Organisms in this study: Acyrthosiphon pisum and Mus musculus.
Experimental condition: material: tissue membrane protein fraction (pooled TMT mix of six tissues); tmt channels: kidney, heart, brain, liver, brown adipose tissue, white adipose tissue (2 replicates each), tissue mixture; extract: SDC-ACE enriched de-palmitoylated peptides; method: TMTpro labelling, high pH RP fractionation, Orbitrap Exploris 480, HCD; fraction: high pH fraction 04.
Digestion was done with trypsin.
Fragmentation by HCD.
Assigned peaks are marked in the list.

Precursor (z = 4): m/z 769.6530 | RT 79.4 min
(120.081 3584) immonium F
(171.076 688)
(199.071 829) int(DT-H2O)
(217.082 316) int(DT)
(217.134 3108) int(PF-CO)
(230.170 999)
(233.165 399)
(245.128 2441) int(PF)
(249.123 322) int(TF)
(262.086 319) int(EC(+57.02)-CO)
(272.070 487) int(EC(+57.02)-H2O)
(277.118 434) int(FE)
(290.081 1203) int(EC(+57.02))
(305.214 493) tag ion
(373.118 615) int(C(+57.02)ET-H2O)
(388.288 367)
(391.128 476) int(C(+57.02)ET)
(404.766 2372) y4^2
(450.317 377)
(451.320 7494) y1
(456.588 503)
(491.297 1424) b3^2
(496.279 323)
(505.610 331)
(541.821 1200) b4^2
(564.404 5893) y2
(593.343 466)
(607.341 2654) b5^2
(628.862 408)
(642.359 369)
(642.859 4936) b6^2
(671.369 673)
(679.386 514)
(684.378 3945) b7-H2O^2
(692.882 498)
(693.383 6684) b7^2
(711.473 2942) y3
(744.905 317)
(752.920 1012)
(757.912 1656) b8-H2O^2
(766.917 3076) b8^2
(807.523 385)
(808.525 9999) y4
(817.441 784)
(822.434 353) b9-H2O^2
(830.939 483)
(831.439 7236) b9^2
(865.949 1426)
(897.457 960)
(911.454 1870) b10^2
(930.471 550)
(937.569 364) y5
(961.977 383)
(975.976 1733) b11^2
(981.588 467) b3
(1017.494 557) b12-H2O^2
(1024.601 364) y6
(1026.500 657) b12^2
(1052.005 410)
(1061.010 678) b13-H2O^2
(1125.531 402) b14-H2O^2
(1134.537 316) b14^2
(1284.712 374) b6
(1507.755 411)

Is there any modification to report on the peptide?
Affirmative: a TMTpro tag on the N-terminus, a TMTpro tag on K2, carbamidomethylation on C10 and a TMTpro tag on K18.

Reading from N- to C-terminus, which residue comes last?
K, lysine.

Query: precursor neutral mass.
3074.583 Da, where the mass equals 4 times (m/z − 1.00728).

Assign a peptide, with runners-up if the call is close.
(+304.21)-EK(+304.21)DTMATFEC(+57.02)ETSEPFIK(+304.21) (very high, 98%)

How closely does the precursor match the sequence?
Since the calculated m/z is 769.6513, the error works out to +2.2 ppm.